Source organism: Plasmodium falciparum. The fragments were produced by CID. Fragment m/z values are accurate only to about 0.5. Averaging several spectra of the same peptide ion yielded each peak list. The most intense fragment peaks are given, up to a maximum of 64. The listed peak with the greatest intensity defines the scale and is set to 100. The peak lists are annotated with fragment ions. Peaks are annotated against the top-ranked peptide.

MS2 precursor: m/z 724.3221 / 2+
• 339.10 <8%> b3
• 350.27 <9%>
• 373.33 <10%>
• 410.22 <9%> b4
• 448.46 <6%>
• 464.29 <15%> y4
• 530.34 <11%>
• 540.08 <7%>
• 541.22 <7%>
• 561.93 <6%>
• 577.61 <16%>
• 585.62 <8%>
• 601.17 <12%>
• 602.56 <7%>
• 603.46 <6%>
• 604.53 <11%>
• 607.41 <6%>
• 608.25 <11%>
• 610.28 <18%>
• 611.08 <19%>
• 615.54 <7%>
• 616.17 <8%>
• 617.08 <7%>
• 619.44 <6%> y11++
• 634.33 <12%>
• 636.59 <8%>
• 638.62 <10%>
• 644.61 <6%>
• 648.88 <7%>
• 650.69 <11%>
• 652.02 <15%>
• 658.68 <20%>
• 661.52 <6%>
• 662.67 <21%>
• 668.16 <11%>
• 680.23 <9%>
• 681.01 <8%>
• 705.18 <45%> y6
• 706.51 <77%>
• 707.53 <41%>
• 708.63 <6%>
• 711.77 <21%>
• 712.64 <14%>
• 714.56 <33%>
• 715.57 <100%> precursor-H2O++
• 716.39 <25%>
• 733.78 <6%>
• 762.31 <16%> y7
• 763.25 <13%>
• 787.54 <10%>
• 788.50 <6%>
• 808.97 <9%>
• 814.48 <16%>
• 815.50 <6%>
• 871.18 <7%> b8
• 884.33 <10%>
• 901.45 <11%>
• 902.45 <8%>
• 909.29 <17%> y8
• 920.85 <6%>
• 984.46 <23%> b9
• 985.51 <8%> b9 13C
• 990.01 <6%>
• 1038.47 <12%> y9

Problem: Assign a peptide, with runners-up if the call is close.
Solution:
  Q(-17.03)VQAEM(+15.99)GQIDSDK 0.99

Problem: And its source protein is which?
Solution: Endoplasmic reticulum-resident calcium binding protein (ERC, Q8IIR7), residues 99 to 111.

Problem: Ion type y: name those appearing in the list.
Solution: y4, y6, y7, y8, y9 and y11.

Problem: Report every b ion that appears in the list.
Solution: b3, b4, b8 and b9.